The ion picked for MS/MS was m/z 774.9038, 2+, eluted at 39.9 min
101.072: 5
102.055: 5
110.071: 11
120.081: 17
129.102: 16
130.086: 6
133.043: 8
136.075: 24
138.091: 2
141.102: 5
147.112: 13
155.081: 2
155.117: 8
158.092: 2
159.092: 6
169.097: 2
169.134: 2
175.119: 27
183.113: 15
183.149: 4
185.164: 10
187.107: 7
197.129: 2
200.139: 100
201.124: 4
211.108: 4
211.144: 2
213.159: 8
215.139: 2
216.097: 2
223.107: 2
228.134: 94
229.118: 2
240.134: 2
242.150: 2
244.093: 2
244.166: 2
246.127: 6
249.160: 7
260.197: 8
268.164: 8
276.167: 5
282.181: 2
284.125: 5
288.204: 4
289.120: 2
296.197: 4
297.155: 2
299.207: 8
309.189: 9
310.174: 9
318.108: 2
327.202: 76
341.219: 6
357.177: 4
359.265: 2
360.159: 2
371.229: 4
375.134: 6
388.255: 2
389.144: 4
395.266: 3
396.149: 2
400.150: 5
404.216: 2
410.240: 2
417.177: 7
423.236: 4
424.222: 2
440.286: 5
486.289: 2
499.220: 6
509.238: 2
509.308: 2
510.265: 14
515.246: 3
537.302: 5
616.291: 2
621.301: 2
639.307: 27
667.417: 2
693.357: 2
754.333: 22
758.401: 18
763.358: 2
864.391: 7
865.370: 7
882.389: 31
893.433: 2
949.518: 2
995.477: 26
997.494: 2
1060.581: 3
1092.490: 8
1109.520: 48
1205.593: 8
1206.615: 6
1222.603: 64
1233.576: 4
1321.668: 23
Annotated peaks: 175.119 y1, 276.167 y2, 423.236 y3, 510.265 y4, 639.307 y5, 754.333 y6, 882.389 y7, 995.477 y8, 1109.520 y9, 1222.603 y10, 1321.668 y11, 228.134 b2, 327.202 b3, 440.286 b4, 667.417 b6, 158.092 y1-17, 621.301 y5-18, 865.370 y7-17, 1092.490 y9-17, 211.108 b2-17, 309.189 b3-18, 310.174 b3-17, 537.302 b5-17, 200.139 a2, 299.207 a3, 185.164 internal LV-28, 213.159 internal LV, 216.097 internal QD-28, 242.150 internal LQ, 244.093 internal QD, 341.219 internal LNL, 357.177 internal LQD, 101.072 immonium Q, 102.055 immonium E, 120.081 immonium F
Possible peptides:
1) NLVLNLQDESFTR (confidence 0.99)
Modifications: none
Source protein: Prohibitin-2 (PHB2, Q99623)
Residues: 277-289
Protein's organism: Homo sapiens
Order not shown by the fragments: N1-L2

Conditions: Organism(s): Homo sapiens. The sample: run type: fraction series; strain: MHCC97H; material: cells; health: hepatocellular carcinoma; method: Q Exactive, data-dependent LC-MS/MS. Peptides were fragmented with HCD.